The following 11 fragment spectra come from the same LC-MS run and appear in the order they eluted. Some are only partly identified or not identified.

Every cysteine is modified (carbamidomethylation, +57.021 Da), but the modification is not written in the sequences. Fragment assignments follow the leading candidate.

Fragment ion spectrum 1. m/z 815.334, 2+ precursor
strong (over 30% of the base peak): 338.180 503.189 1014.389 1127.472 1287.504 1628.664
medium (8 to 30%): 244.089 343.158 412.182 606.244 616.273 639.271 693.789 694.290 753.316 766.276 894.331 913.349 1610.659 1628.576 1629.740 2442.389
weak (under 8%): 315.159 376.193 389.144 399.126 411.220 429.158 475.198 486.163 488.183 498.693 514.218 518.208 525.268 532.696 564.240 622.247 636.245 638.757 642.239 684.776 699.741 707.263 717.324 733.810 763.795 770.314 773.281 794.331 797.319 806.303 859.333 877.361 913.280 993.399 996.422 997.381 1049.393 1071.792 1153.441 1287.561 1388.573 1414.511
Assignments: {"y2": 338.180, "y5": 639.271, "y6": 753.316, "y7": 913.349, "y8": 1014.389, "y9": 1127.472, "y9++": 564.240, "y10": 1287.504, "y11++": 693.789, "b2": 244.089, "b3": 343.158, "b4": 503.189, "b5": 616.273, "b6": 717.324, "y5-NH3": 622.247, "y8-H2O++": 498.693, "b4-NH3": 486.163, "b7-H2O": 859.333, "a4": 475.198, "EVC internal": 389.144, "y11++ isotope": 694.290}
Suggested sequence: NEVCITCNGEDYR
How sure: 99%
Share of listed intensity explained: 60%; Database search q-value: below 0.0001; Stretches of unproven order: N1-E2, G9-D11, Y12-R13

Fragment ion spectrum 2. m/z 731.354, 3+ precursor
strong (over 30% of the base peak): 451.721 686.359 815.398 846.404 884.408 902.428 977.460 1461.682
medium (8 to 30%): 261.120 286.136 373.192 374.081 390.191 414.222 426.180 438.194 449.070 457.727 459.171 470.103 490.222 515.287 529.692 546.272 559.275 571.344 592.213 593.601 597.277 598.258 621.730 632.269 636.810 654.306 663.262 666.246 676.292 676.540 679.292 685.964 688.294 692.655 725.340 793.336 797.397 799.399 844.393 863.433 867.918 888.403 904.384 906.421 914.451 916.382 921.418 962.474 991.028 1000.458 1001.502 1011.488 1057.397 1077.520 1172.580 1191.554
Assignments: {"y6": 686.359, "y7": 815.398, "y8": 902.428, "y8++": 451.721, "y9": 1001.502, "b3": 286.136, "b8": 914.451, "b8++": 457.727, "b9": 1077.520, "b10": 1191.554, "y7-H2O": 797.397, "y8-H2O": 884.408, "y15-H2O++": 888.403, "b11-H2O++": 636.810, "b18-H2O++": 1000.458, "parent-H2O+++": 725.340}
Suggested sequence: DVALKEEEYNVSESSVTHR
How sure: 90%
Share of listed intensity explained: 38%; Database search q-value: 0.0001; Stretches of unproven order: D1-A3, L4-E8, S14-R19

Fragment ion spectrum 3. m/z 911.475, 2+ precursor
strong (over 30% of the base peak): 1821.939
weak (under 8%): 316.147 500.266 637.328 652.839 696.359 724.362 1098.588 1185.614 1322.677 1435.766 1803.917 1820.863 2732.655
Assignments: {"y10": 1098.588, "y11": 1185.614, "y12": 1322.677, "y13": 1435.766, "b3": 316.147, "b5": 500.266, "b6": 637.328, "b7": 724.362, "y12-H2O++": 652.839, "parent": 1821.939}
Suggested sequence: SLDALHSPSDNINIAVR
How sure: 90%
Share of listed intensity explained: 91%; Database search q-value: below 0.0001; Stretches of unproven order: S1-D3, P8-R17

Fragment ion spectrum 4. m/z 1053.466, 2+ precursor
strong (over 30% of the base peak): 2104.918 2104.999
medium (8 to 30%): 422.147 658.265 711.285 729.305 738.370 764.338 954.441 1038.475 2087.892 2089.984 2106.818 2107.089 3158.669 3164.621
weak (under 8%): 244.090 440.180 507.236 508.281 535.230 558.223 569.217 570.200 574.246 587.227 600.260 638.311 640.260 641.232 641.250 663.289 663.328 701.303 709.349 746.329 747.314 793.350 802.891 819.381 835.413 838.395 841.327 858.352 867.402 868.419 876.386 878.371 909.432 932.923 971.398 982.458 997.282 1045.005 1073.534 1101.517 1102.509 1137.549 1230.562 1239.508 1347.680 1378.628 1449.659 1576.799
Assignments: {"y4": 508.281, "y6": 738.370, "y7": 867.402, "y8": 954.441, "y9": 1101.517, "y10": 1230.562, "b2": 244.090, "b5": 587.227, "b6": 658.265, "b7": 729.305, "b8": 876.386, "b11": 1239.508, "b4-H2O": 440.180, "b5-H2O": 569.217, "b5-NH3": 570.200, "b6-H2O": 640.260, "b6-NH3": 641.250, "b7-H2O": 711.285, "b8-H2O": 858.352, "a7": 701.303}
Suggested sequence: ENVDEAAFEFSETETM[+15.9949]LK
How sure: 99%
Share of listed intensity explained: 26%; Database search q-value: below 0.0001; Stretches of unproven order: E1-N2, V3-E5, T13-E14, T15-K18

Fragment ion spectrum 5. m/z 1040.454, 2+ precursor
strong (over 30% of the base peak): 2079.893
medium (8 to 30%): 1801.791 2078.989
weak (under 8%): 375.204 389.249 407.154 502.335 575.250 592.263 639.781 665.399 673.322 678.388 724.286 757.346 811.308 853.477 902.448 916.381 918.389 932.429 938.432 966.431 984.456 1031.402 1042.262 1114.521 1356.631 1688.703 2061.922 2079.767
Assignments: {"y3": 389.249, "y4": 502.335, "y5": 665.399, "y7": 853.477, "y12": 1356.631, "y15": 1688.703, "y16": 1801.791, "b6": 724.286, "b7": 811.308, "parent": 2079.893}
Suggested sequence: FMLGDCSGDEDSTYLTLR
How sure: 90%
Share of listed intensity explained: 69%; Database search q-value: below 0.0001; Stretches of unproven order: F1-M2, G4-C6, G8-D11, S12-T13, T16-R18

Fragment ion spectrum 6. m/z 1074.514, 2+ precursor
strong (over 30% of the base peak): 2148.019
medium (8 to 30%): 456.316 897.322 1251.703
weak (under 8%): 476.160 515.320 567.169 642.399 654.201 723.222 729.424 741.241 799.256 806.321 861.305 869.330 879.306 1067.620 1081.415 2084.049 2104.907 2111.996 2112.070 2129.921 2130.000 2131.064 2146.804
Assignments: {"y4": 456.316, "y5": 642.399, "y6": 729.424, "y9": 1067.620, "y11": 1251.703, "b4": 567.169, "b5": 654.201, "b8": 897.322, "b10": 1081.415, "b6-H2O": 723.222, "b8-H2O": 879.306, "a8": 869.330, "parent": 2148.019}
Suggested sequence: CM[+15.9949]CVSSGVPSPQISWPVLK
How sure: 90%
Share of listed intensity explained: 85%; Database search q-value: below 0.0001; Stretches of unproven order: C1-V4, S6-V8, P9-S10, P11-I13, P16-K19

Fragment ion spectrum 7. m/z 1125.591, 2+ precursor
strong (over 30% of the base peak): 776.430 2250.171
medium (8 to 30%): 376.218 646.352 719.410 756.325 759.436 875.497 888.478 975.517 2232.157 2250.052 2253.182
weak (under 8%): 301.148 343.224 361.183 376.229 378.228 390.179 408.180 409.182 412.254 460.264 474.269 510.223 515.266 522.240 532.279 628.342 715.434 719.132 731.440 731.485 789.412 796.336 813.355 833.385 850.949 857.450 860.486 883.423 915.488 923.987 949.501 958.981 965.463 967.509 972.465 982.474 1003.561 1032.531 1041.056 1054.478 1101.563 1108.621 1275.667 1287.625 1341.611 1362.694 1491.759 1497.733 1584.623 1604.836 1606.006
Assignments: {"y3": 376.218, "y6": 719.410, "y7": 776.430, "y8": 875.497, "y9": 1003.561, "y12": 1275.667, "y13": 1362.694, "y14": 1491.759, "y15": 1604.836, "b7": 646.352, "b8": 759.436, "b9": 888.478, "b10": 975.517, "b11": 1032.531, "y16-NH3++": 850.949, "b6-H2O": 515.266, "b7-H2O": 628.342, "b12-H2O": 1101.563, "a8": 731.440, "a9": 860.486, "parent": 2250.171}
Suggested sequence: VAFSAGLLESGSQQVGPFVTQK
How sure: 90%
Share of listed intensity explained: 62%; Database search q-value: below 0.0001; Stretches of unproven order: V1-L7, S12-Q13, P17-V19, T20-K22

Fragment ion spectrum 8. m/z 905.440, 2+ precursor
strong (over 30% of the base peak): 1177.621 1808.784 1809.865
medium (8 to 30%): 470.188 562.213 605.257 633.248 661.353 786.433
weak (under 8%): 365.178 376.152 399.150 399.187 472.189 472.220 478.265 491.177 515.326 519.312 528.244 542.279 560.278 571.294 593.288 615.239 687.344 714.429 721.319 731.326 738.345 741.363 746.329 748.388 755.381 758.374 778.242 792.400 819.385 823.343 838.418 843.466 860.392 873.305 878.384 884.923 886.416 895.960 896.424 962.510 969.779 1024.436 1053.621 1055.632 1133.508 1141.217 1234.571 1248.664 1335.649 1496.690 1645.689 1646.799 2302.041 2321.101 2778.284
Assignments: {"y7": 786.433, "y10": 1177.621, "y11": 1248.664, "y15": 1646.799, "b3": 376.152, "b4": 491.177, "b5": 562.213, "b6": 633.248, "b9": 1024.436, "b11": 1234.571, "b6-H2O": 615.239, "a6": 605.257, "parent-H2O++": 896.424, "parent": 1809.865, "PDDA internal": 399.150, "PDDAA internal": 470.188}
Suggested sequence: YPDDAAPFFPLNSDIK
How sure: 90%
Share of listed intensity explained: 54%; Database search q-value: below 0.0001; Stretches of unproven order: P2-D3, P7-F9, P10-L11, N12-K16

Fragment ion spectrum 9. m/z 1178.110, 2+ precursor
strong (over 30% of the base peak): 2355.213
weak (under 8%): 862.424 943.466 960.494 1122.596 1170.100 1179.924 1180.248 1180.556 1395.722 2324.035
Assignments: {"y12": 1395.722, "b9": 960.494, "b9-NH3": 943.466, "parent": 2355.213}
Suggested sequence: VFAMANNLVPIEEHVICSALK
How sure: 60%
Competing matches: another sequence or form [40%]

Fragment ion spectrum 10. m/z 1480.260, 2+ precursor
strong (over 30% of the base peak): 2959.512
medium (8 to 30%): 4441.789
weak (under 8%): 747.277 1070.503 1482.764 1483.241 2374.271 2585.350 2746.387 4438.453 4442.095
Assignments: {"y24": 2585.350, "b6": 747.277, "b9": 1070.503, "parent": 2959.512}
Suggested sequence: LTCPDCPLLLPVDSYEAIAAAQTSLLK
How sure: 60%
Competing matches: another sequence or form [40%]

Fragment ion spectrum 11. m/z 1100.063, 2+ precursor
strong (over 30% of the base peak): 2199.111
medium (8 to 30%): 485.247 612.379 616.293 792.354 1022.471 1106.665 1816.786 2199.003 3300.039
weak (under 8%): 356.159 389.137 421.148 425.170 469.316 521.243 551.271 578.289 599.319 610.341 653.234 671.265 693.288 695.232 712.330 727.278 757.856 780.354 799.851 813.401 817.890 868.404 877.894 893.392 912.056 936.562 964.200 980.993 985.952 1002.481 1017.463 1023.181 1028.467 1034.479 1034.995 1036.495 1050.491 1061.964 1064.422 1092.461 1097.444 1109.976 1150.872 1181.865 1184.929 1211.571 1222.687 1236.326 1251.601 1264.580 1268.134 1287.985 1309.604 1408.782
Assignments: {"y6": 612.379, "y9": 936.562, "y11": 1106.665, "b5": 693.288, "b6": 792.354, "parent": 2199.111}
Suggested sequence: YDWLDVWDGLPQVGPLIGR
How sure: 90%
Share of listed intensity explained: 29%; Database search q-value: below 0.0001; Stretches of unproven order: Y1-D5, W7-D8, G9-L10, P11-V13, G14-R19

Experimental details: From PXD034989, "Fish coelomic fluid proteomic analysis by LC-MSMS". Proteolysis: trypsin. Tandem mass spectra were obtained on timsTOF Pro.